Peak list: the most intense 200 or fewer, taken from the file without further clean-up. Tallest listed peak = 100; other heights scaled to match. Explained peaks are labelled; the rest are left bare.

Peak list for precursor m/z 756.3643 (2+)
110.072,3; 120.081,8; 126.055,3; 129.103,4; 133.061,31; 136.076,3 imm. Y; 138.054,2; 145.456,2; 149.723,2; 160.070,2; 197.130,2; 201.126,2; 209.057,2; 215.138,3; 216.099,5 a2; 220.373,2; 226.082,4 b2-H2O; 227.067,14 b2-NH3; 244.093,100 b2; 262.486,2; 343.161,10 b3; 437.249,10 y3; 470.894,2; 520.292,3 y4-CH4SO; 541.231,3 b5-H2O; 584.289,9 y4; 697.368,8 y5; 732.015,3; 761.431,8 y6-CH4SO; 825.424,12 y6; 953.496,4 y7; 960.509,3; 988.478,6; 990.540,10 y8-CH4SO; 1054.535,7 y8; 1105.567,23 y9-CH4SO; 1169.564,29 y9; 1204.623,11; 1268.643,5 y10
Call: DQVDTQQLM[Oxidation]RVY
How sure: 99%
Modified residues: oxidation on M9
Monoisotopic mass: 1510.7086 Da
Precursor mass error: +3.6 ppm
Share of listed intensity explained: 74%
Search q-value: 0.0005
From protein: EH domain-containing protein 4 (EHD4, Q9H223)
Residues whose order the peaks leave open: D1-Q2, R10-Y12

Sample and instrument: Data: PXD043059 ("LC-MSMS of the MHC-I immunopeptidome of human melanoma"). Organism(s): Homo sapiens. The sample: extract: MHC class I immunoprecipitated peptides. The spectra come from peptides that were not subjected to protease digestion. These spectra were measured on orbitrap.